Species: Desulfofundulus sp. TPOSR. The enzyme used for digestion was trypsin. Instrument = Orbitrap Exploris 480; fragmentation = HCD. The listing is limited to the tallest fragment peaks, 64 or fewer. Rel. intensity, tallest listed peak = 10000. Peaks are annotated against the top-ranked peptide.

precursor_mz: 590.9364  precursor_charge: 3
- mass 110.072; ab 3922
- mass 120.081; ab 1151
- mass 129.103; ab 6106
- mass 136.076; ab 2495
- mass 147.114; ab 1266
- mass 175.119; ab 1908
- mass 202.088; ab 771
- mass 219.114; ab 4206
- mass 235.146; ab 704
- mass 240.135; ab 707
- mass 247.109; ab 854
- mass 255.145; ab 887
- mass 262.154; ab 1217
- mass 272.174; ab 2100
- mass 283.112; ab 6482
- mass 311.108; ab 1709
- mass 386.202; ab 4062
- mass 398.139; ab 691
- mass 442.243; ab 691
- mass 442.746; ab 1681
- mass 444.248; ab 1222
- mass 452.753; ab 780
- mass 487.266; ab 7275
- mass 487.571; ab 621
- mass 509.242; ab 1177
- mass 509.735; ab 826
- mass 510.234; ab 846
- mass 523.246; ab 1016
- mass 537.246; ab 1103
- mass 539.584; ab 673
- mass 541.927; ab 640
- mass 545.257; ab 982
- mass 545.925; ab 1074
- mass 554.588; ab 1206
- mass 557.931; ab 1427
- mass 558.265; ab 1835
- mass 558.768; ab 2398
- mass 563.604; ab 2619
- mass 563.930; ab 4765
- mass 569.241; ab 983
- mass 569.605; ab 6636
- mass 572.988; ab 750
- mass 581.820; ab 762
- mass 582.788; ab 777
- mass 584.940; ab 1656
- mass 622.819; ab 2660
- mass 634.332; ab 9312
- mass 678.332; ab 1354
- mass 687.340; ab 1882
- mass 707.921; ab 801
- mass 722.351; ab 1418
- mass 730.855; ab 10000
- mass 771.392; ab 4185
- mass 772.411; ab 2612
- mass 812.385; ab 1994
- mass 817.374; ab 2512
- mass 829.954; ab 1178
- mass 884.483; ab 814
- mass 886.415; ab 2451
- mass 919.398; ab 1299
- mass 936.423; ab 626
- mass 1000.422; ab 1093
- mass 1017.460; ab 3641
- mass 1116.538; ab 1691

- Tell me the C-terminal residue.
  Arginine (R).

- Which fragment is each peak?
  175.119  y_1
272.174  y_2
487.266  y_4
634.332  y_5
771.392  y_6
386.202  y_6++
886.415  y_7
1017.460  y_8
509.242  y_8++
1116.538  y_9
558.768  y_9++
622.819  y_10++
687.340  y_11++
730.855  y_12++
487.571  y_12+++
812.385  y_13++
541.927  y_13+++
311.108  b_2
398.139  b_3
1000.422  b_8
569.241  b_9++
255.145  y_2-NH3
678.332  y_11-H2O++
722.351  y_12-NH3++
247.109  b_2-CH4SO
936.423  b_8-CH4SO
283.112  a_2
569.605  precursor-CH4SO+++
584.940  precursor-H2O+++
444.248  SEKV internal
110.072  immonium H
120.081  immonium F
136.076  immonium Y

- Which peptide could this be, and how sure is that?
  - M(ox)YSEKVMDHFTNPR | very high, 99%